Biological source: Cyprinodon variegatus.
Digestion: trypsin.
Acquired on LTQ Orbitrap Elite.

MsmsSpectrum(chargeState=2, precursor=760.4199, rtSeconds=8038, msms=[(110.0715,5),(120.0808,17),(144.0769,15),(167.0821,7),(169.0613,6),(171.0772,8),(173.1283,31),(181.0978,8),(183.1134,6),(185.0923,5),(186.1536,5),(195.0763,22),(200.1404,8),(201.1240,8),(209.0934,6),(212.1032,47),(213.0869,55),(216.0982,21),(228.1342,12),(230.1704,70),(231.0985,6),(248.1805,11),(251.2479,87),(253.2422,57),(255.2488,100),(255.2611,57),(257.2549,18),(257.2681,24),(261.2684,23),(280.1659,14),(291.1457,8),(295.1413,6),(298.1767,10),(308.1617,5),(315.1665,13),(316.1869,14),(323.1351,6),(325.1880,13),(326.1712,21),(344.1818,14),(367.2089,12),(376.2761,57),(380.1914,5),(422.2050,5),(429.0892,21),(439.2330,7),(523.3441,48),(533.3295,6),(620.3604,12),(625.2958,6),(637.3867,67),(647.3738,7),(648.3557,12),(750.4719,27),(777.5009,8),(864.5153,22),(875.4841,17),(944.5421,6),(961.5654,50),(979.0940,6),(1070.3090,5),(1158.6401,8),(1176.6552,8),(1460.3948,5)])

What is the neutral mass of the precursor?
Neutral mass = 2 × (m/z − 1.00728) = 1518.825 Da.

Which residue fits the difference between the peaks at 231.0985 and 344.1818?
The difference is 113.0833, which corresponds to leucine or isoleucine (L/I), residue mass 113.0841.

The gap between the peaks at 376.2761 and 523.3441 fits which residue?
The residue matching the gap of 147.0680 is phenylalanine (F), residue mass 147.0684.

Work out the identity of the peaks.
immonium F	120.0808
b2-H2O	213.0869
whole tag	230.1704
b2	231.0985
SIN internal	315.1665
a3	316.1869
PNI internal	325.1880
b3-H2O	326.1712
b3	344.1818
y1	376.2761
PNIN internal	439.2330
y2	523.3441
y3-NH3	620.3604
y3	637.3867
y4	750.4719
y5	864.5153
y6-NH3	944.5421
y6	961.5654
y8-H2O	1158.6401
y8	1176.6552

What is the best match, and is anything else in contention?
1) [+42.0106]-TSINTPNINFK[+229.1629]	99%

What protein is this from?
Catenin alpha-1 (A0A3Q2E4V1), residues 2 to 12 (not unique: other genes encoding it, 1).

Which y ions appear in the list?
y1, y2, y3, y4, y5, y6 and y8.

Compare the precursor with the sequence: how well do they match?
Using the theoretical m/z of 760.4195, one obtains an error of +0.5 ppm.